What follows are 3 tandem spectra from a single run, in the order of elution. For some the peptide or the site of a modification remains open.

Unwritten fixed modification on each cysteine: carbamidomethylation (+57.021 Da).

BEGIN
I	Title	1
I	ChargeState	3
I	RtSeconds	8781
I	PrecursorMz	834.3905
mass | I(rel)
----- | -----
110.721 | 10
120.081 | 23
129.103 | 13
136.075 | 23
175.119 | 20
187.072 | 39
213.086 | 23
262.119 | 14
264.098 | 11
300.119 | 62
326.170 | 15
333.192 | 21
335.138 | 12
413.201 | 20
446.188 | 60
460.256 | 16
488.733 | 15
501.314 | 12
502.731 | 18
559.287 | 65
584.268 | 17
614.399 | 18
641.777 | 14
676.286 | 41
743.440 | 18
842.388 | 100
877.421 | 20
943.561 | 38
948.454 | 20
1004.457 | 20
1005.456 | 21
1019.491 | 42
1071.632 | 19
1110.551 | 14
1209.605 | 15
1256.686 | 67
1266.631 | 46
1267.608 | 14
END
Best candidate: NHSHATQDLYDSIAAGNFPEWK [fairly high]
PTMs: none
Precursor error: +3.6 ppm
Explained intensity: 40%
Labelled peaks:
- 559.29: y4
- 446.19: b8++
- 1019.49: y9
- 676.29: b12-H2O++
- 136.08: imm Y
- 120.08: imm F
- 1005.46: b9 iso1
- 333.19: y2
- 1004.46: b9
- 877.42: y7
- 948.45: y8
- 502.73: b9++
- 584.27: b10++
- 641.78: b11++
- 129.10: y1-H2O

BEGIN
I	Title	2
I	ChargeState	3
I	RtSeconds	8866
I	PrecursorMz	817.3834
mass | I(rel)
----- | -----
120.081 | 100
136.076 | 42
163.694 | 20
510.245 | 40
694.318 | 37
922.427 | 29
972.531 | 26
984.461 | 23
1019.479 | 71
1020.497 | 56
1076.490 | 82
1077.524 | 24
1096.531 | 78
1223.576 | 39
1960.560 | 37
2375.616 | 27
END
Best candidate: KFSGDTPYSLMFGPDICGTQTK [fairly high]
PTMs: only the fixed ones
Precursor error: -0.4 ppm
Explained intensity: 60%
Labelled peaks:
- 120.08: imm F
- 1096.53: b10
- 1019.48: y9
- 136.08: imm Y
- 510.25: y9++
- 1223.58: y11
- 694.32: y6
- 922.43: y8

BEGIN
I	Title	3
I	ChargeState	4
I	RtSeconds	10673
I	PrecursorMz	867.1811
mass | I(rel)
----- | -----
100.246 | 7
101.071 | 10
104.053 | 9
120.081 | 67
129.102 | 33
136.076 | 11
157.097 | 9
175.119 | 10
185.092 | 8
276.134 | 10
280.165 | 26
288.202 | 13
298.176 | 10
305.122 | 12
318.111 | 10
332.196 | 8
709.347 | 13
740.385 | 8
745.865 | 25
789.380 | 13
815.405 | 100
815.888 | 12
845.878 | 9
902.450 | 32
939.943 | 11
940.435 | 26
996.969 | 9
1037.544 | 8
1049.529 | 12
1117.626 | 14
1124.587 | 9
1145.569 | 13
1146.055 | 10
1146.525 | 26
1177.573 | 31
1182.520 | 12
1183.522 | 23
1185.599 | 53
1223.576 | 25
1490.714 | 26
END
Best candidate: FRCPEVLFQPSLIGMEAPGIHETTYNSIMK [low]
Labelled peaks:
- 120.08: imm F
- 129.10: y1-H2O
- 902.45: b7
- 1177.57: b9
- 1490.71: y13
- 940.44: y8-NH3
- 280.17: internal PSL-H2O
- 745.87: y13++
- 1223.58: y10
- 789.38: b6
- 1049.53: b8
- 136.08: imm Y
- 939.94: y17++
- 298.18: internal PSL
- 101.07: imm Q
- 318.11: internal GME
- 104.05: imm M

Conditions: Digestion: trypsin. Run on Q Exactive.